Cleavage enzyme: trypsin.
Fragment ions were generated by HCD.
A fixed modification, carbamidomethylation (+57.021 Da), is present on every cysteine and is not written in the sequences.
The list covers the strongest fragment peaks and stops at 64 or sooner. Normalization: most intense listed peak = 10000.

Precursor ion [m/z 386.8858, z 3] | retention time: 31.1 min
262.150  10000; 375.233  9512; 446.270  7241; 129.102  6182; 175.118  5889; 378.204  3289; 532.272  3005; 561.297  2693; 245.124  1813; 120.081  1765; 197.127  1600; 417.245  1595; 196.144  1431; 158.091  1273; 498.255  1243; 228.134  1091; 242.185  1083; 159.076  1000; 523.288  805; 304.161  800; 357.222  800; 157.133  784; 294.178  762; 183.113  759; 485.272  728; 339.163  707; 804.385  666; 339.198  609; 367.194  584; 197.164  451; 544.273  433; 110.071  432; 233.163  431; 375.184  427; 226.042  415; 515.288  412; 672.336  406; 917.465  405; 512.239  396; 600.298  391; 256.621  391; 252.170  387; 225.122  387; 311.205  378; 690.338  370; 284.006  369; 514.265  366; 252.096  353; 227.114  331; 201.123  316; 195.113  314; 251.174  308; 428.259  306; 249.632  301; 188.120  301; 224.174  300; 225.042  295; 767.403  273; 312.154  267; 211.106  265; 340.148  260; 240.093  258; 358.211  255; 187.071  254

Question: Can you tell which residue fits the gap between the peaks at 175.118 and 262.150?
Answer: Observed 87.032, residue mass 87.032, matched to serine (S).

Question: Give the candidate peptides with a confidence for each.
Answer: LKLNEN(deam)AISR
Confidence: confident, 99%

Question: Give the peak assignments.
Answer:
158.091 → y1-NH3+
159.076 → internal N(deam)A-CO
175.118 → y1+
183.113 → internal IS-H2O
187.071 → internal N(deam)A
188.120 → y3++
201.123 → internal IS
224.174 → b2-H2O+
228.134 → internal LN
242.185 → b2+
245.124 → y2-NH3+
262.150 → y2+
357.222 → y3-H2O+
358.211 → y3-NH3+
375.233 → y3+
428.259 → y4-H2O+
446.270 → y4+
485.272 → internal KLNE
523.288 → y9++
544.273 → y5-NH3+
561.297 → y5+
690.338 → y6+
804.385 → y7+
917.465 → y8+

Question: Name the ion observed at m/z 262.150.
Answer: It is y2+ at m/z 262.150: the last 2 residues (SR), charge 1+.